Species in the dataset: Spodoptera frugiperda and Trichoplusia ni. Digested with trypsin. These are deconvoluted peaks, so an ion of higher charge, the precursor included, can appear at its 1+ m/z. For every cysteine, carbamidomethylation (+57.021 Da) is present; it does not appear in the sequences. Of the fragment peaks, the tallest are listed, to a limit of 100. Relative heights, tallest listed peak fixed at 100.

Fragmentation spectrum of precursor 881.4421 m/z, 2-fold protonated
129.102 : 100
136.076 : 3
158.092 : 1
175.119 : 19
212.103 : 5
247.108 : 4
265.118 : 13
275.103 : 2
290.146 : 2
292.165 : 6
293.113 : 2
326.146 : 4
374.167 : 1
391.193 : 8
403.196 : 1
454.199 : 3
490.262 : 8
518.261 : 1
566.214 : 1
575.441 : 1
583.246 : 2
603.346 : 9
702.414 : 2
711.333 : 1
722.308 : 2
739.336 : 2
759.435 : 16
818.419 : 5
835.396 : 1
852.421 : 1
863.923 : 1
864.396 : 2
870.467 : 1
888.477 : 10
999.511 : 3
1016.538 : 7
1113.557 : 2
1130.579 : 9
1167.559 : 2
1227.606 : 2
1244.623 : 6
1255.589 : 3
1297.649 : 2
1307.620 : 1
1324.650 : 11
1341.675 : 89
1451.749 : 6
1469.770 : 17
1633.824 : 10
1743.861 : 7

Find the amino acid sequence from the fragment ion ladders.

The precursor at m/z 881.4421 with charge 2+ has a neutral mass of 1760.870 Da.

y series (read from the C-terminus; start 19.018, water plus a proton):
y1 175.119: +156.101 = R
y2 290.146: +115.027 = D
y3 391.193: +101.047 = T
y4 490.262: +99.069 = V
y5 603.346: +113.084 = L/I
y6 702.414: +99.068 = V
y7 759.435: +57.021 = G
y8 888.477: +129.042 = E
y9 1016.538: +128.061 = Q
y10 1130.579: +114.041 = N
y11 1244.623: +114.044 = N
y12 1341.675: +97.052 = P
y13 1469.770: +128.095 = K
MH+ exceeds the last y ion by 292.11, corresponding to possibly E + Y

b series, read from the N-terminus, starting from a proton (1.007):
b2 293.113: +292.106 = possibly E + Y
b4 518.261: +225.148 = possibly K + P

Partial sequence: (292.106 Da)KPNNQEGVLVTDR. Read L as L or I.

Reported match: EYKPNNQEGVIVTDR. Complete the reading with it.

292.106 Da is EY, whose residues add up to 292.106.
The peptide's calculated mass is 1760.869 Da.

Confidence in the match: 99%
Peak labels:
- Y immonium, 136.08
- y1-NH3, 158.09
- y1, 175.12
- internal-PN, 212.10
- a2, 265.12
- b2-H2O, 275.10
- y2, 290.15
- internal-YK, 292.17
- b2, 293.11
- internal-PNN, 326.15
- y3-NH3, 374.17
- y3, 391.19
- b3-H2O, 403.20
- y4, 490.26
- b4, 518.26
- internal-PNNQE, 583.25
- y5, 603.35
- y6, 702.41
- y7, 759.44
- y8-H2O, 870.47
- y8, 888.48
- y9-NH3, 999.51
- y9, 1016.54
- y10-NH3, 1113.56
- y10, 1130.58
- y11-NH3, 1227.61
- y11, 1244.62
- b11-NH3, 1255.59
- y12-NH3, 1324.65
- y12, 1341.68
- y13-H2O, 1451.75
- y13, 1469.77